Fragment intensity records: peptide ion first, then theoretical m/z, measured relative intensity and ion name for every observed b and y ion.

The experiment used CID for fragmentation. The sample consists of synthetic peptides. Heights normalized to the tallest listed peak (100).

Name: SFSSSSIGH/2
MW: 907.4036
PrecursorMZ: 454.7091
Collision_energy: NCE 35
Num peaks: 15
156.0768 1 y1+
207.1108 53 y4++
213.0982 2 y2+
235.1077 39 b2+
322.1397 7 b3+
326.1823 3 y3+
337.6588 2 y7++
409.1718 2 b4+
411.1931 2 y8++
413.2143 8 y4+
496.2038 2 b5+
500.2463 8 y5+
583.2358 1 b6+
587.2784 12 y6+
674.3104 100 y7+

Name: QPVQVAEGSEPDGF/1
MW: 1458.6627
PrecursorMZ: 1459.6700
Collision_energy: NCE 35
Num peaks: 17
435.1874 16 y4+
564.2300 6 y5+
623.3511 4 b6+
651.2620 8 y6+
708.2835 20 y7+
752.3937 20 b7+
809.4152 6 b8+
837.3261 53 y8+
896.4472 8 b9+
908.3632 51 y9+
1007.4316 73 y10+
1025.4899 100 b10+
1135.4902 25 y11+
1234.5586 4 y12+
1237.5696 51 b12+
1294.5909 14 b13+
1331.6113 6 y13+

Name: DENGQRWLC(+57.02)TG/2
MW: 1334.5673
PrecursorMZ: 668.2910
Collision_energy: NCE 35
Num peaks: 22
245.0768 3 b2+
337.1176 37 y3+
359.1198 2 b3+
416.1412 3 b4+
443.6937 1 b7++
450.2017 7 y4+
489.2347 2 y8++
500.2358 4 b8++
544.1998 6 b5+
546.2562 13 y9++
580.2511 31 b9++
610.7775 6 y10++
630.7750 43 b10++
636.2810 31 y5+
700.3009 14 b6+
792.3821 12 y6+
886.3802 20 b7+
920.4407 3 y7+
977.4622 7 y8+
999.4643 100 b8+
1091.5051 3 y9+
1159.4949 21 b9+

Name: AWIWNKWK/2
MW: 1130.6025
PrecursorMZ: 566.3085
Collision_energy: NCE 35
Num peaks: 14
258.1237 78 b2+
288.1686 3 y4++
333.1921 16 y2+
371.2078 13 b3+
437.7503 36 y6++
461.2871 5 y3+
530.7900 16 y7++
557.2871 31 b4+
575.3300 15 y4+
671.3300 5 b5+
761.4093 100 y5+
799.4250 5 b6+
874.4934 90 y6+
985.5043 14 b7+

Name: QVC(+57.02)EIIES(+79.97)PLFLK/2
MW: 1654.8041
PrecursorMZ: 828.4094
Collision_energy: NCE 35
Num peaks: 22
260.1969 9 y2+
388.1649 10 b3+
407.2653 22 y3+
457.2252 3 y7++
517.2075 11 b4+
570.3092 3 y9++
617.4021 45 y5+
630.2916 16 b5+
634.8305 3 y10++
714.8458 38 y11++
743.3756 33 b6+
764.3801 100 y12++
784.4005 83 y6+
872.4182 13 b7+
913.4431 19 y7+
1026.5271 49 y8+
1136.4694 2 b9+
1139.6112 17 y9+
1268.6538 14 y10+
1396.6218 7 b11+
1428.6844 11 y11+
1509.7059 19 b12+

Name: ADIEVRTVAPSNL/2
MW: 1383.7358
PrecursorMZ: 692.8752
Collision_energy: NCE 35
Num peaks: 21
246.1448 3 y2+
300.1554 3 b3+
333.1768 2 y3+
429.1980 2 b4+
430.2296 66 y4+
501.2667 25 y5+
526.7904 2 b10++
528.2664 3 b5+
599.8431 1 y11++
600.3351 2 y6+
627.3279 9 b12++
657.3566 2 y12++
684.3675 4 b6+
701.3828 1 y7+
785.4152 2 b7+
857.4839 6 y8+
884.4836 34 b8+
955.5208 100 b9+
956.5524 47 y9+
1085.5950 1 y10+
1139.6055 2 b11+

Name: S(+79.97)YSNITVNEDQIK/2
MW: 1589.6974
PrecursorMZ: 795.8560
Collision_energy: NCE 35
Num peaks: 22
260.1969 1 y2+
331.0690 4 b2+
388.2554 2 y3+
418.1010 2 b3+
503.2824 9 y4+
530.2877 5 y9++
532.1439 5 b4+
630.8251 15 y11++
632.3250 8 y5+
645.2280 59 b5+
712.3568 3 y12++
746.3679 2 y6+
845.4363 25 y7+
946.4840 100 y8+
959.3870 1 b8+
1059.5681 12 y9+
1088.4296 3 b9+
1173.6110 7 y10+
1203.4565 1 b10+
1260.6431 6 y11+
1331.5151 2 b11+
1444.5991 3 b12+

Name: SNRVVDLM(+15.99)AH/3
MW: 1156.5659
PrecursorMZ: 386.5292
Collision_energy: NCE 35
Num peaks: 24
156.0768 4 y1+
179.5953 1 b3++
187.5783 3 y3++
202.0822 4 b2+
227.1139 6 y2+
229.1295 15 b4++
244.1203 15 y4++
278.6637 49 b5++
301.6338 25 y5++
336.1772 19 b6++
351.1680 15 y6++
358.1833 10 b3+
374.1493 28 y3+
392.7192 3 b7++
457.2518 42 b4+
466.2369 7 b8++
478.7527 30 y8++
487.2333 31 y4+
501.7555 1 b9++
535.7742 10 y9++
556.3202 15 b5+
602.2603 100 y5+
671.3471 7 b6+
701.3287 9 y6+

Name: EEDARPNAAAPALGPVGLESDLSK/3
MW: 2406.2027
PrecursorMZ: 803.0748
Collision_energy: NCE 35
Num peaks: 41
339.6689 2 y6++
347.2289 2 y3+
442.1989 2 b8++
462.2558 4 y4+
477.7174 1 b9++
513.2360 15 b10++
522.7822 28 y10++
549.2878 6 y5+
551.2930 11 y11++
561.7623 4 b11++
597.2809 24 b12++
601.2576 2 b5+
607.8350 9 y12++
653.8229 100 b13++
678.3304 7 y6+
682.3337 93 b14++
691.8799 81 y14++
727.3985 8 y15++
780.3943 19 b16++
791.4146 6 y7+
812.3533 1 b7+
848.4360 20 y8+
865.4470 10 b18++
929.9683 10 b19++
954.4276 6 b9+
973.4843 7 b20++
1017.5526 5 y21++
1025.4647 39 b10+
1030.9978 2 b21++
1044.5571 60 y10+
1075.0660 10 y22++
1087.5398 10 b22++
1101.5786 84 y11+
1122.5175 1 b11+
1131.0559 4 b23++
1193.5546 5 b12+
1214.6627 7 y12+
1285.6998 1 y13+
1306.6385 4 b13+
1363.6600 8 b14+
1382.7526 11 y14+

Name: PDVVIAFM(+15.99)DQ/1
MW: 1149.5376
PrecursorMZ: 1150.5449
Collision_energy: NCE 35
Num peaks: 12
409.1388 4 y3+
411.2238 6 b4+
524.3079 8 b5+
556.2072 16 y4+
595.3450 24 b6+
627.2443 17 y5+
740.3284 27 y6+
742.4134 35 b7+
839.3968 10 y7+
889.4488 36 b8+
938.4652 3 y8+
1004.4758 100 b9+

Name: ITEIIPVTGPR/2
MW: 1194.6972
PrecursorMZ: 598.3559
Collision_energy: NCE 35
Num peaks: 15
215.1390 4 b2+
313.6847 2 y6++
329.1932 4 y3+
344.1816 7 b3+
430.2408 5 y4+
457.2657 26 b4+
491.2900 9 y9++
541.8138 9 y10++
570.3497 69 b5+
626.3621 100 y6+
739.4461 29 y7+
766.4709 2 b7+
852.5302 12 y8+
867.5186 3 b8+
981.5728 14 y9+

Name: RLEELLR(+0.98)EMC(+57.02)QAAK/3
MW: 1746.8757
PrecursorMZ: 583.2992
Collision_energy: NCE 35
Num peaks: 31
200.1212 2 b3++
218.1499 19 y2+
270.1924 6 b2+
289.1870 19 y3+
321.1845 5 b5++
354.6620 20 y6++
377.7265 26 b6++
399.2350 6 b3+
417.2456 19 y4+
419.1833 15 y7++
456.2691 25 b7++
497.7259 59 y8++
520.7904 49 b8++
528.2776 10 b4+
554.2679 19 y9++
577.2762 65 y5+
610.8099 2 y10++
641.3617 65 b5+
666.3259 15 b10++
675.3312 2 y11++
708.3168 57 y6+
730.3552 17 b11++
739.8525 1 y12++
754.4457 97 b6+
765.8738 59 b12++
801.3923 100 b13++
837.3593 97 y7+
911.5309 10 b7+
994.4445 10 y8+
1040.5735 10 b8+
1171.6140 1 b9+

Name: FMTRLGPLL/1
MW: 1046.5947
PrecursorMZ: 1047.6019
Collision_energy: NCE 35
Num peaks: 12
342.2387 2 y3+
380.1638 3 b3+
399.2602 6 y4+
512.3442 10 y5+
536.2650 42 b4+
649.3490 13 b5+
668.4454 8 y6+
706.3705 16 b6+
769.4930 26 y7+
803.4233 29 b7+
900.5335 8 y8+
916.5073 100 b8+

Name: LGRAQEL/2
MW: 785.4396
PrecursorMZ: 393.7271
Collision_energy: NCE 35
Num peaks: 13
132.1019 26 y1+
171.1128 2 b2+
261.1445 13 y2+
263.6584 6 b5++
327.2139 16 b3+
328.1797 100 b6++
337.1850 13 y6++
398.2510 2 b4+
460.2402 2 y4+
526.3096 85 b5+
616.3413 9 y5+
655.3522 91 b6+
673.3628 26 y6+